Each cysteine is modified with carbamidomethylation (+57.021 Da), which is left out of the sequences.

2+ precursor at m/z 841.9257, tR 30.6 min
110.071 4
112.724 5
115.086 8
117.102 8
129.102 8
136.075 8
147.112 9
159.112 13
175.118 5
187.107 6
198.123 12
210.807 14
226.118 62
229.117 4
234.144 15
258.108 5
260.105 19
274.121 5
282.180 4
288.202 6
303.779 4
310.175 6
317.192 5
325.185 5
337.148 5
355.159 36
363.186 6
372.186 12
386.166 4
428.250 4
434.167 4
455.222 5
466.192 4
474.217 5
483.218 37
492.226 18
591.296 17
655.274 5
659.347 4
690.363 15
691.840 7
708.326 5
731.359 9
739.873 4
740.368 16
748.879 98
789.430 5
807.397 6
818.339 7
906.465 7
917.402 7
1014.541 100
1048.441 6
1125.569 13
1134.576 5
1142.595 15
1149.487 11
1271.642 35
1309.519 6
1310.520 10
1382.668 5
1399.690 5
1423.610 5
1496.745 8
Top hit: SVPQEQPQVVVEESK
How sure: 90%
Theoretical neutral mass: 1681.8523 Da
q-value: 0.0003
Source protein: Failed axon connections homolog (LOC116292858, A0A6P8HM51)
Precursor neutral mass: 1681.837 Da
Specificity: one end was not made by the enzyme
Assignments:
1014.54: y9+
748.88: y13++
226.12: PQ internal
483.22: PQEQ internal
355.16: PQE internal
1271.64: y11+
492.23: y4+
591.30: y5+
740.37: y13-NH3++
690.36: y6+
234.14: y2+
1142.60: y10+
159.11: a2+
1125.57: y10-NH3+
198.12: PQ-CO internal
147.11: y1+
129.10: y1-H2O+
1496.75: y13+
691.84: y12-NH3++
363.19: y3+
187.11: b2+
1382.67: y12-NH3+
789.43: y7+
708.33: PQEQPQ internal
325.19: VPQ internal
1399.69: y12+
258.11: QE internal
474.22: y4-H2O+
337.15: PQE-H2O internal
229.12: VE internal
386.17: QEQ internal
739.87: y13-H2O++

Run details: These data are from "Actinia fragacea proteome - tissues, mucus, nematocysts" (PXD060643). Origin (species): Actinia fragacea. Recorded for this sample: extract: SDT buffer protein extract, trypsin digest. Protease used: trypsin. Acquired on Q Exactive HF with HCD.